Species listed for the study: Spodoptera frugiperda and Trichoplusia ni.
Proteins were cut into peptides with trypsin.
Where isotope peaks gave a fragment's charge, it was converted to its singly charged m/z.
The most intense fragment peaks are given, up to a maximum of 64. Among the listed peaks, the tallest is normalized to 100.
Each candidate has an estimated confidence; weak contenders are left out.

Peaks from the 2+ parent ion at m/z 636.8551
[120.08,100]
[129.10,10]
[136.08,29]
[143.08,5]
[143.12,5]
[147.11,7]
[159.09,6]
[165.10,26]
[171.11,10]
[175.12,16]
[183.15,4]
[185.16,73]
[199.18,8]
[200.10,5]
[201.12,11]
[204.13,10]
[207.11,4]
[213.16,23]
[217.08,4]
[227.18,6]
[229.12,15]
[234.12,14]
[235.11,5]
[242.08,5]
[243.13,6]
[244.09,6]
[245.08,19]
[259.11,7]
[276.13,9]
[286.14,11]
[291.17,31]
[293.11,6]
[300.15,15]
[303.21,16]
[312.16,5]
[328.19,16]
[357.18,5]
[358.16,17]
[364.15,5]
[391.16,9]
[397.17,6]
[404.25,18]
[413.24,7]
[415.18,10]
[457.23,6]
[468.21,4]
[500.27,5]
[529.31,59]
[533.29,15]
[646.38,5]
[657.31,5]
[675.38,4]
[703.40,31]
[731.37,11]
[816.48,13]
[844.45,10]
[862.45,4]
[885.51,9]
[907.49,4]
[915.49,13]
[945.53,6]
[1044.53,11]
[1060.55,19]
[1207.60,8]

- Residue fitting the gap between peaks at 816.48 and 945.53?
  The observed gap, 129.05, agrees with the residue mass of glutamate (E), 129.04.

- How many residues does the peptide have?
  12 residues long.

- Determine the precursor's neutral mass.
  1271.696 Da, where the mass equals 2 times (m/z − 1.00728).

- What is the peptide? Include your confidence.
  VLDEIGIEISGK, 99%

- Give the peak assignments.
  185.16 → a2
703.40 → y7
291.17 → y3
213.16 → b2
1060.55 → y10
404.25 → y4
358.16 → LDE internal
328.19 → b3
533.29 → y5
300.15 → EIG internal
816.48 → y8
415.18 → DEIG internal
204.13 → y2
129.10 → y1-18
147.11 → y1
413.24 → EIGI internal
945.53 → y9
457.23 → b4
646.38 → y6

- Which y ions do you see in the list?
  y1, y2, y3, y4, y5, y6, y7, y8, y9 and y10.

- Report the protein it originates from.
  Charged multivesicular body protein 2b (Vps2B, A0A1V0JHV0, Spodoptera frugiperda), residues 167 to 178 (other genes whose proteins hold it: 2).

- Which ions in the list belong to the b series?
  b2, b3 and b4.